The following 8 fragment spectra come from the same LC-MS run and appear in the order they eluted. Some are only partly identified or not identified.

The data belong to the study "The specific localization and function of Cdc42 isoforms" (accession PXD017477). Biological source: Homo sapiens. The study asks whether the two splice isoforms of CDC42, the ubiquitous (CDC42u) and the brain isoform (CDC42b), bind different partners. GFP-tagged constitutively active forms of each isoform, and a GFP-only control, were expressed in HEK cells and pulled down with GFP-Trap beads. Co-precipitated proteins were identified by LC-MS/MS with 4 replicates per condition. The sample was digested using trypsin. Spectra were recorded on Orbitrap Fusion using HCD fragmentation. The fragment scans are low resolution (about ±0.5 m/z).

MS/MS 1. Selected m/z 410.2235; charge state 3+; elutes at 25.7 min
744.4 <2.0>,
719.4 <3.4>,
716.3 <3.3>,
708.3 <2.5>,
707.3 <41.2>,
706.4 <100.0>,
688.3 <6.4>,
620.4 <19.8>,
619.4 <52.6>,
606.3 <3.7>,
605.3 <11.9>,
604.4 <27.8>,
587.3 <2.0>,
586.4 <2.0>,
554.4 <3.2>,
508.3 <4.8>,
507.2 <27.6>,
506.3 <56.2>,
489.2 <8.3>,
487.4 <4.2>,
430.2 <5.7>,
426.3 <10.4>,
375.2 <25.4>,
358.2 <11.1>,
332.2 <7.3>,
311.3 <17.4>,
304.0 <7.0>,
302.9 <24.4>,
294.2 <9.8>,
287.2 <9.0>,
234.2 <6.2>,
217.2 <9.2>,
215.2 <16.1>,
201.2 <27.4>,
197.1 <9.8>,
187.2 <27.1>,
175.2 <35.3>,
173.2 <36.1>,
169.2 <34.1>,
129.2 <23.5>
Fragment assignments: no ion series assigned
ID: no confident match

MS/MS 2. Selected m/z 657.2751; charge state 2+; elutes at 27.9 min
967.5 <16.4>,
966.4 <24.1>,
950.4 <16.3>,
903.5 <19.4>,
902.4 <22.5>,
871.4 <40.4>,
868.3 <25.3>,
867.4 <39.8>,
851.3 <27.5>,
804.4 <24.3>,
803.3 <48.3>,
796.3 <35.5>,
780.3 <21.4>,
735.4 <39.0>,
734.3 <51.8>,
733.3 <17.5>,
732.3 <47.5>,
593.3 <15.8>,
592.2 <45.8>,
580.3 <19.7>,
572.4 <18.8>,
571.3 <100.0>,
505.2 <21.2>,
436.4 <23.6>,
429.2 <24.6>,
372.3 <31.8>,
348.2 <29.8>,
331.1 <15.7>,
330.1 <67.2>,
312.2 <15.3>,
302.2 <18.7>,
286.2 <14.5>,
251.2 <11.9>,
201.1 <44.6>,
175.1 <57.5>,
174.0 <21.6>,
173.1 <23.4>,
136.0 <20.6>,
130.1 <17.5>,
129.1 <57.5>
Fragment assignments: 175.1: y1 +R | 580.3: y4 +NYQ | 201.1: b2 +AE | 330.1: b3 +E | 734.3: b6 +M[+15.9949]QE | 286.2: y2-NH3 | 966.4: y7-H2O | 312.2: b3-H2O | 173.1: a2 | 302.2: a3 | 136.0: imm(Y) | 967.5: y7-H2O isotope
ID: AEEM[+15.9949]QENYQR
Posterior probability: 60%
Not ruled out: anything else - 40%

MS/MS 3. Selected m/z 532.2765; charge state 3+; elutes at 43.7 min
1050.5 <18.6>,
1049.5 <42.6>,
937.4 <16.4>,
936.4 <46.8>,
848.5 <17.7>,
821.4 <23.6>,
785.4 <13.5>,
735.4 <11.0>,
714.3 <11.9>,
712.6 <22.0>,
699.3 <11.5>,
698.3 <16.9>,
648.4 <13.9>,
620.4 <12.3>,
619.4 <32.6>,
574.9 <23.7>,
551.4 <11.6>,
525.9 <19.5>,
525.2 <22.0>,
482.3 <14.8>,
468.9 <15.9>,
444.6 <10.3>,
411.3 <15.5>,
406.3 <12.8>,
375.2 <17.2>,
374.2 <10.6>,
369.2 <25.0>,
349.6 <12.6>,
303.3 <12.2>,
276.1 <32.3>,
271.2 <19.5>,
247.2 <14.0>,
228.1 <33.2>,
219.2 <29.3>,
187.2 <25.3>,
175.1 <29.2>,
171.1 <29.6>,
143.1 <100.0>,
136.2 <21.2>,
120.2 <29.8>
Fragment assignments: no ion series assigned
ID: no confident match

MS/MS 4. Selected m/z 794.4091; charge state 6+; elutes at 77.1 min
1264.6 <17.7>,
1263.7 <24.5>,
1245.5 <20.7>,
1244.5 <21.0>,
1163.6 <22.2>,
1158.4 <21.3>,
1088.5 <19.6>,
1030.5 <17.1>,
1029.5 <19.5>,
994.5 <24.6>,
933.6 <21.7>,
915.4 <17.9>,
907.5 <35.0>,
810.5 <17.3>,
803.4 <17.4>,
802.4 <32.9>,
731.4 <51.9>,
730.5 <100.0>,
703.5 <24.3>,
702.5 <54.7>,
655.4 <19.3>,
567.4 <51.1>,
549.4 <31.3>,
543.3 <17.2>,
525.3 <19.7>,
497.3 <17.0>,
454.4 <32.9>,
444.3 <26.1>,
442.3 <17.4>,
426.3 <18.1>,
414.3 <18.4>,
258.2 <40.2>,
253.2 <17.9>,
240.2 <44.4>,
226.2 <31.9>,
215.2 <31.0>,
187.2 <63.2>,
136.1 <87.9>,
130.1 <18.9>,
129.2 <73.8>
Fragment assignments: no ion series assigned
ID: none found

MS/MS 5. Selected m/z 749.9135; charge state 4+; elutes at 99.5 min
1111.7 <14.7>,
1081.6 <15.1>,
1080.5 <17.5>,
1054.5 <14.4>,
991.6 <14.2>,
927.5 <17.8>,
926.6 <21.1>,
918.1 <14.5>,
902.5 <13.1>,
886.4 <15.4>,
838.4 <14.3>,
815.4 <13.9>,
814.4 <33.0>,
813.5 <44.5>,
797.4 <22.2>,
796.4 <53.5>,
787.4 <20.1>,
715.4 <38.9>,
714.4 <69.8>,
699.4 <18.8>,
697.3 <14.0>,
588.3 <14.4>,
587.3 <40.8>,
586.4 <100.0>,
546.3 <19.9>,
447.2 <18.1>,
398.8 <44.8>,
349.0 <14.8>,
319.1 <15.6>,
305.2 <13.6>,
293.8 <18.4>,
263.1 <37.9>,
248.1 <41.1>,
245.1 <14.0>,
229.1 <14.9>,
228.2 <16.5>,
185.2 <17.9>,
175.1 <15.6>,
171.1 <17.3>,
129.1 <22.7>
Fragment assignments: no ion series assigned
ID: none found

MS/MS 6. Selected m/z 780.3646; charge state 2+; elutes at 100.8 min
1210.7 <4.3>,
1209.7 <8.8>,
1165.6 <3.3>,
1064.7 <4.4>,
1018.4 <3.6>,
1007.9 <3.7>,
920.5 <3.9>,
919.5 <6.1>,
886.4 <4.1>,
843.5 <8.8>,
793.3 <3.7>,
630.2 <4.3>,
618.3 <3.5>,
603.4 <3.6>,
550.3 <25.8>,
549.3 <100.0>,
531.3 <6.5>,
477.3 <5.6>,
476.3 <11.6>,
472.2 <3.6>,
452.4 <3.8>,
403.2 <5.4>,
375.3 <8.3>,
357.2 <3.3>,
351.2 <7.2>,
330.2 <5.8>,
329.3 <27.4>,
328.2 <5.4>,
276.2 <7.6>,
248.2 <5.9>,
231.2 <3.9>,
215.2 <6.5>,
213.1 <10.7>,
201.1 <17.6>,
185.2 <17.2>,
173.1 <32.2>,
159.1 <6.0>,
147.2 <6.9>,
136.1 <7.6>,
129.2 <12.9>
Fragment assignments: no ion series assigned
ID: none found

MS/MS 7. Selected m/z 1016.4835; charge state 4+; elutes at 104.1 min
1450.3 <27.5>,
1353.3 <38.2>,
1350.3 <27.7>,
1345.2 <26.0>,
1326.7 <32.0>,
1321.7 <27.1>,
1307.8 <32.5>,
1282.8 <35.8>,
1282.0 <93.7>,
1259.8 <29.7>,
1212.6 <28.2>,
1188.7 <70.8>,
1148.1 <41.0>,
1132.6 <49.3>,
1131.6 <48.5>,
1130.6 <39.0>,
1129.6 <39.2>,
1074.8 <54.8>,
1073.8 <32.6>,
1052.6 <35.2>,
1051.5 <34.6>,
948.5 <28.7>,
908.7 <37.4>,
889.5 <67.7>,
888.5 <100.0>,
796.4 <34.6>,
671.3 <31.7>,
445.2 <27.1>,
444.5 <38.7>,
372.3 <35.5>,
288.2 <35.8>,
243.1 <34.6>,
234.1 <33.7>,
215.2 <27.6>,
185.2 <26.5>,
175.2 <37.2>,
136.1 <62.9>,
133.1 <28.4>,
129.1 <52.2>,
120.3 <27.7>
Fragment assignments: 175.2: y1 +R | 288.2: y2 +I | 888.5: y8 | 445.2: y8 2+ | 1051.5: y9 +Y | 1074.8: b18 2+ | 1450.3: b24 2+ | 120.3: imm(F) | 136.1: imm(Y) | 889.5: y8 isotope
ID: ESFQIFLDELHEHGQLHSMSSWMELYPTISSDIR
Posterior probability: 60%
Not ruled out: anything else - 40%

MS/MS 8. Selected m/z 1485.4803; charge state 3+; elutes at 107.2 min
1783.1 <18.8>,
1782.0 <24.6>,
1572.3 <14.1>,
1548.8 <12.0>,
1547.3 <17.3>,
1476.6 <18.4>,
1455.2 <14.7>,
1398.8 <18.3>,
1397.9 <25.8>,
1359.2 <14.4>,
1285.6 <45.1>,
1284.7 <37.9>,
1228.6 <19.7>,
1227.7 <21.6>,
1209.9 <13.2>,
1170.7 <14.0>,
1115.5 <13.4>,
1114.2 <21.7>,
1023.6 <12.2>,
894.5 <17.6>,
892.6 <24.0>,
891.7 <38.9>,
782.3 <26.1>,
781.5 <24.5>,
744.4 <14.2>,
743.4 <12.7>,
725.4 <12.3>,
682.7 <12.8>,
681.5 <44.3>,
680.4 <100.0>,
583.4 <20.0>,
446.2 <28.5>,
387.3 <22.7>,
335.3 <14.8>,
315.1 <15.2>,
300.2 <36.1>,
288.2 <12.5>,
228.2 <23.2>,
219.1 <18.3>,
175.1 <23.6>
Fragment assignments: no ion series assigned
ID: not identified